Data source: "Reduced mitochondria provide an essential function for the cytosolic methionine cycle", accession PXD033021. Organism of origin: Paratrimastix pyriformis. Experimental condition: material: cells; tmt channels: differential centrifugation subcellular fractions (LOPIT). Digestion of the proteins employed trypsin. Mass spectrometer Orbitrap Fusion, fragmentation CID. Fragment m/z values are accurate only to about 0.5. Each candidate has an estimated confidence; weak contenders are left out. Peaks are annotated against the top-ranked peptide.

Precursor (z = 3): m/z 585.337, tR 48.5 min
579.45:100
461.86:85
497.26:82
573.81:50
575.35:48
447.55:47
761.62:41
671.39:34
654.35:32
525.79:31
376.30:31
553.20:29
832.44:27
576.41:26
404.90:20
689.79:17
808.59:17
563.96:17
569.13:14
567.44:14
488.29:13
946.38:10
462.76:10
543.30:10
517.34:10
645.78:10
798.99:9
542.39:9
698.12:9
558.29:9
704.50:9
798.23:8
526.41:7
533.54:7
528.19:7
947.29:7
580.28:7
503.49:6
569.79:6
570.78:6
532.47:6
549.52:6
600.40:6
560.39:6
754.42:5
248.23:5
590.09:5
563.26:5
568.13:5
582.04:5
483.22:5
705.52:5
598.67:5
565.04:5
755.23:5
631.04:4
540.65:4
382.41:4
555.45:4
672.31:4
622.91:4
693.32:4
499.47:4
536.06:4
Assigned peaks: 376.30 y1 +K[+229.1629]; 575.35 y3 +QA; 832.44 y6 +AGE; 946.38 y7 +N; 542.39 y8(2+) +H; 543.30 b3 +[+229.1629]-VTI; 671.39 b4 +Q; 808.59 b5 +H; 461.86 b6(2+) +N; 497.26 b7(2+) +A; 525.79 b8(2+) +G; 654.35 b10(2+) +EQ; 689.79 b11(2+) +A; 558.29 y3-17; 488.29 b7-18(2+); 404.90 b5(2+) or y9(3+); 645.78 b10-17(2+) or b10-18(2+); 704.50 y4 or y11-18(2+); 579.45 precursor-18(3+); 672.31 b4 13C; 947.29 y7 13C
Best candidate: [+229.1629]-VTIQHNAGEQAK[+229.1629] - 99%
Theoretical neutral mass: 1752.9888 Da
Bonds covered: 9 of 11
From protein: NAD(P) transhydrogenase, mitochondrial (PAPYR_8461, B0F474)
Position in protein: 567-578
Specificity: one end was not made by the enzyme